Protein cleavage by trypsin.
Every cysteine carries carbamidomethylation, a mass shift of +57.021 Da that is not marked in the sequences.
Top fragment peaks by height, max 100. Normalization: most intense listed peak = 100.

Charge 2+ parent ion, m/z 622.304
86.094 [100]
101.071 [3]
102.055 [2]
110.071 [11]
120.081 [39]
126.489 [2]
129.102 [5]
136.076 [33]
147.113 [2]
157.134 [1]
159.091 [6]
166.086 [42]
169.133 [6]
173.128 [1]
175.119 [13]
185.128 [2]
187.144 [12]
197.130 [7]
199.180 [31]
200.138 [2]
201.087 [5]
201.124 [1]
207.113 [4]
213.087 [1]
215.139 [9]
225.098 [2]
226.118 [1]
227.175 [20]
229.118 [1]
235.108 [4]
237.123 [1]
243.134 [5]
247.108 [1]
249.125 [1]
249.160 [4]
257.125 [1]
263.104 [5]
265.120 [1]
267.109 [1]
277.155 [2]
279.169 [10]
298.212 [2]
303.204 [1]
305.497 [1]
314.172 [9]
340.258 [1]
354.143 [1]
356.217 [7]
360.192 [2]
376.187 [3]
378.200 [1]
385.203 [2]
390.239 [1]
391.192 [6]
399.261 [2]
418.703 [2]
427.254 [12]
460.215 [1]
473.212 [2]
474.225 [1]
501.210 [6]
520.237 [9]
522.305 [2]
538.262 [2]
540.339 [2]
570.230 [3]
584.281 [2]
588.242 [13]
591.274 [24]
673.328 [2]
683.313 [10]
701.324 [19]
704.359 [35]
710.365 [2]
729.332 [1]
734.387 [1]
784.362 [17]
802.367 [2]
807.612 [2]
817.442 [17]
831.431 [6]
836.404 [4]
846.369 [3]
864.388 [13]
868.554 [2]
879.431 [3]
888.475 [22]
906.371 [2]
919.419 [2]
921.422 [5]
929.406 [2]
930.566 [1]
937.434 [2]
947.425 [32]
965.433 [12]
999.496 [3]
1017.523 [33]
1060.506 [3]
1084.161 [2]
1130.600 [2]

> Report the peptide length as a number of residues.
The peptide is 10 residues long.

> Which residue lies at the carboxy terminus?
Phenylalanine, i.e. F.

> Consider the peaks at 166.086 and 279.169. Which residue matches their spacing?
The gap comes to 113.083. The residue that fits is leucine or isoleucine (L/I), residue mass 113.084.

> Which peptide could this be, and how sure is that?
YAEHSLYTLF
Est. probability: 99%

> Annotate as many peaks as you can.
166.086 → y_1
279.169 → y_2
235.108 → b_2
501.210 → b_4
588.242 → b_5
701.324 → b_6
864.388 → b_7
965.433 → b_8
570.230 → b_5-H2O
683.313 → b_6-H2O
947.425 → b_8-H2O
1060.506 → b_9-H2O
207.113 → a_2
473.212 → a_4
673.328 → a_6
173.128 → internal SL-CO
187.144 → internal TL-CO
197.130 → internal TL-H2O
201.087 → internal AE
201.124 → internal SL
215.139 → internal TL
225.098 → internal HS
237.123 → internal YT-CO
247.108 → internal YT-H2O
249.160 → internal LY-CO
265.120 → internal YT
267.109 → internal EH
277.155 → internal LY
354.143 → internal EHS
360.192 → internal LYT-H2O
378.200 → internal LYT
86.094 → imm(L/I)
102.055 → imm(E)
110.071 → imm(H)
120.081 → imm(F)
136.076 → imm(Y)